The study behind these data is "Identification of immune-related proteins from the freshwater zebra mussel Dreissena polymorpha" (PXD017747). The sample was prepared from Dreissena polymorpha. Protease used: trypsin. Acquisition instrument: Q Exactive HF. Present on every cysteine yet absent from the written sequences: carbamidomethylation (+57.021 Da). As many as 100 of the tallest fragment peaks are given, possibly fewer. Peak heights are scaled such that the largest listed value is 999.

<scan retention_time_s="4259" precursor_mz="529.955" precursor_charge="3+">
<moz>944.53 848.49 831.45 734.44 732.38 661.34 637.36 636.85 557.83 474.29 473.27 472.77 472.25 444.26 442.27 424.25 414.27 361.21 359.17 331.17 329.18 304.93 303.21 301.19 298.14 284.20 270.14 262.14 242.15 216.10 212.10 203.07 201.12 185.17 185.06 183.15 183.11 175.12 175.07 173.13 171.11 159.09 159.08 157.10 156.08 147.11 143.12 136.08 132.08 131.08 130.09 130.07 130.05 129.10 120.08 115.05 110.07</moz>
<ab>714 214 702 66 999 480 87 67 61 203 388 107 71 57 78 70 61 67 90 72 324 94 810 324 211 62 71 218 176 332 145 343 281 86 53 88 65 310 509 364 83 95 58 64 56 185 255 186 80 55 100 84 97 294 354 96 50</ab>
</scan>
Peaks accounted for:
175.12: y1
303.21: y2
661.34: y5
331.17: y5(2+)
732.38: y6
831.45: y7
944.53: y8
472.77: y8(2+)
557.83: y10(2+)
636.85: y12(2+)
203.07: b2
185.06: b2-H2O
298.14: b3-H2O
175.07: a2
131.08: internal SA-CO
143.12: internal GI-CO
159.08: internal SA
171.11: internal GI
173.13: internal SL-CO
183.11: internal SL-H2O
201.12: internal SL
216.10: internal SAG
242.15: internal AGI
284.20: internal GIL
329.18: internal LSAG
159.09: immonium W
637.36: y12(2+) M+1
Candidate sequences:
1) DSLSAGILVAGWDKR (confidence 0.99)
Modifications: none | Elemental formula: C70H114N20O22 | Matched intensity: 66% | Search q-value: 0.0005 | Observed mass: 1586.843 Da | Order not shown by the fragments: D1-S2, S4-A5, G6-I7, G11-D13